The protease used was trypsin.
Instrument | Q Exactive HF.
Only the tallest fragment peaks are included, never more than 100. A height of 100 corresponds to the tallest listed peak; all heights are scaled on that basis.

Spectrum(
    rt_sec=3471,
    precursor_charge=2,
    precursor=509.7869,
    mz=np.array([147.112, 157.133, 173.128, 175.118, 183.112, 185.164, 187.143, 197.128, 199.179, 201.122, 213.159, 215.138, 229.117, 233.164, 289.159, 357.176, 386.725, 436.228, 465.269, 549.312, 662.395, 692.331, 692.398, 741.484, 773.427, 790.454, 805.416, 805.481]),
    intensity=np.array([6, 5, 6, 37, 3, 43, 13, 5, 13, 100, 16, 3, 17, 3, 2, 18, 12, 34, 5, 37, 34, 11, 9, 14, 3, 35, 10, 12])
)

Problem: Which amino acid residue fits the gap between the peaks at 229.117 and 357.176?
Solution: The two peaks differ by 128.059; this matches glutamine (Q), residue mass 128.059.

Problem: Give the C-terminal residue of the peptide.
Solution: Arginine (R)

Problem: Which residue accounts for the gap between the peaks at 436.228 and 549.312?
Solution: The spacing comes out at 113.084. That corresponds to leucine or isoleucine (L/I), residue mass 113.084.

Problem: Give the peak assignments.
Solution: 175.118 (y1+), 289.159 (y2+), 436.228 (y3+), 549.312 (y4+), 662.395 (y5+), 790.454 (y6+), 229.117 (b2+), 357.176 (b3+), 773.427 (y6-NH3+), 201.122 (a2+)

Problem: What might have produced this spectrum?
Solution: {"DIQLLFNR": "high"}

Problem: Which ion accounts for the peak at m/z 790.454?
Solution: At m/z 790.454 the ion is y6+, which denotes the last 6 residues (QLLFNR), charge 1+.

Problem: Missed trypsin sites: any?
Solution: Zero.

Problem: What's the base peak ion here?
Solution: m/z 201.122 is labelled a2+, which refers to the first 2 residues (DI), charge 1+, minus CO.

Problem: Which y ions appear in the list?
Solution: y1, y2, y3, y4, y5 and y6.